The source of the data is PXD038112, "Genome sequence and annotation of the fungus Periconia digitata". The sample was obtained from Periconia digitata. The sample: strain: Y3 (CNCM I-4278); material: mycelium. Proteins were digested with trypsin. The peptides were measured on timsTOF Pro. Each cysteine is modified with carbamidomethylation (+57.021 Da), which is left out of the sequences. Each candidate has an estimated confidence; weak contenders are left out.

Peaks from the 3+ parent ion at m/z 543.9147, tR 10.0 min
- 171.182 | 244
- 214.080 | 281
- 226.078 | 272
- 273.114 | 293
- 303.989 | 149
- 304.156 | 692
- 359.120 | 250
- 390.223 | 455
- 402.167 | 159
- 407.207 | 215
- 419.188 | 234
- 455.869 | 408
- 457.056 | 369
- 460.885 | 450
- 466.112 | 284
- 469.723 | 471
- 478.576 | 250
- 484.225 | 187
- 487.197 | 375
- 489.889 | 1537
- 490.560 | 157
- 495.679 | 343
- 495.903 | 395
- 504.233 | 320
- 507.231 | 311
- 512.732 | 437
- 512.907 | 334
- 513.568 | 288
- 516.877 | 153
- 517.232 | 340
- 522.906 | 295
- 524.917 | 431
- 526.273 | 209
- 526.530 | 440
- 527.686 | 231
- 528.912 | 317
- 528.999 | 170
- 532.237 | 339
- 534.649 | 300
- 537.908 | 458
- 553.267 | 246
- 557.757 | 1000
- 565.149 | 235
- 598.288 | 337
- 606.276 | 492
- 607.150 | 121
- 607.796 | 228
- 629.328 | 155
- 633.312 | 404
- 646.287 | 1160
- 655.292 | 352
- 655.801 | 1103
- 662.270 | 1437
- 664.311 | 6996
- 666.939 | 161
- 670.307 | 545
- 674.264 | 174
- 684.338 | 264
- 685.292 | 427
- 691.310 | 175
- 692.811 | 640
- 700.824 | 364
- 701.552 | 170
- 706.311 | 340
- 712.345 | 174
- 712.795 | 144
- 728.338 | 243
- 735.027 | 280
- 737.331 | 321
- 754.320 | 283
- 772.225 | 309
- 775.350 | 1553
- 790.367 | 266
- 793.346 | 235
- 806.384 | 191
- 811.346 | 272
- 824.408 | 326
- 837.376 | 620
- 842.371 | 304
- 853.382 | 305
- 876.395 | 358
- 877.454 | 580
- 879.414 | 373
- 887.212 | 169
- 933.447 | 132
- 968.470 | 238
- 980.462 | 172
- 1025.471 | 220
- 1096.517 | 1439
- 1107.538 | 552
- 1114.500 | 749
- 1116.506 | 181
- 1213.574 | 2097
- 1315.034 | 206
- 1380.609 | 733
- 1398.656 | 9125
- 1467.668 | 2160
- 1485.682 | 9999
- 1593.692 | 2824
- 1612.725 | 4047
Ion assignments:
mz,ion
304.156,y2
419.188,y3
662.270,y5
775.350,y6
876.395,y7
507.231,y8^2+
1114.500,y9
557.757,y9^2+
1213.574,y10
664.311,y11^2+
1398.656,y12
1485.682,y13
968.470,b10
606.276,b12^2+
598.288,y10-H2O^2+
655.801,y11-NH3^2+
691.310,y12-NH3^2+
1467.668,y13-H2O
214.080,b3-H2O
837.376,b9-H2O
655.292,b13-NH3^2+
537.908,p-H2O^3+
Suggested sequence: GSSANVTHTINEDER, very strong, 99%
Modifications: none; Calculated monoisotopic mass: 1628.7390 Da; Precursor error: -10.3 ppm; Backbone bonds with an ion: 11 of 14; Protein: Fimbrin (PDIGIT_LOCUS8514, A0A9W4XKY7); Location: 164-178; Taxon: Periconia digitata